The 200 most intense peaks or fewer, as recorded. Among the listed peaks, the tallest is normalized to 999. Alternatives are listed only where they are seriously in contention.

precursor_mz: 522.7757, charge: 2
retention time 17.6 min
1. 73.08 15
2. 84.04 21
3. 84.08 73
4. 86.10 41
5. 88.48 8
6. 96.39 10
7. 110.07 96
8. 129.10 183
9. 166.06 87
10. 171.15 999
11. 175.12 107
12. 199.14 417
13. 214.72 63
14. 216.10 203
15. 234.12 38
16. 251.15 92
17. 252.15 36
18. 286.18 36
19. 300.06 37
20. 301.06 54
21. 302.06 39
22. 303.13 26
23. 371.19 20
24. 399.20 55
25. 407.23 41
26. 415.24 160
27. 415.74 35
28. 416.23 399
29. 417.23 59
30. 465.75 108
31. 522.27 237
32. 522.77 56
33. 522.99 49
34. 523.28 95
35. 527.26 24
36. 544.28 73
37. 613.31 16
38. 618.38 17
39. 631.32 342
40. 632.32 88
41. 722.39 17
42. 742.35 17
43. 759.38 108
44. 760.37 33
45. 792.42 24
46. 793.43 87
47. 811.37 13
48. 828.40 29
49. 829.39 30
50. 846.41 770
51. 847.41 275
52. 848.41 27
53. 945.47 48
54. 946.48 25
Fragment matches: 175.12: y_1 | 416.23: y_4 | 544.28: y_5 | 631.32: y_6 | 759.38: y_7 | 846.41: y_8 | 945.47: y_9 | 199.14: b_2 | 286.18: b_3 | 399.20: y_4-NH3 | 527.26: y_5-NH3 | 613.31: y_6-H2O | 742.35: y_7-NH3 | 371.19: y_7-H2O++ | 828.40: y_8-H2O | 829.39: y_8-NH3 | 171.15: a_2 | 522.77: parent++ | 216.10: int(SQ) | 303.13: int(SQS) | 84.04: imm(Q-NH3) | 417.23: y_4 isotope | 632.32: y_6 isotope | 760.37: y_7 isotope | 847.41: y_8 isotope | 848.41: y_8 2nd isotope | 946.48: y_9 isotope
Candidate: VVSQSQPGSR, probability 99%
Modified residues: none; Molecular formula: C42H73N15O16; Precursor mass error: +0.8 ppm; Bond coverage: 7 of 9; Protein match: CLIP-associating protein 1 (Clasp1, A0A087WNW8); Protein positions: 684-693; Taxon: Mus musculus; Precursor neutral mass: 1043.537 Da; Stretches of unproven order: P7-S9

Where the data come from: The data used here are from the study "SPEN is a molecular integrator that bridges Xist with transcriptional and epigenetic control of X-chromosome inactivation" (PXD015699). The analysed material came from Mus musculus. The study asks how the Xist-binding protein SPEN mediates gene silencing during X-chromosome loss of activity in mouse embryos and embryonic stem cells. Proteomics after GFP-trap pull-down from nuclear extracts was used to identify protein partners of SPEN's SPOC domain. Conditions of this sample: material: nuclear extract; extract: GFP-trap immunoprecipitate. The digestion used trypsin. Which instrument and fragmentation? Q Exactive HF-X and HCD.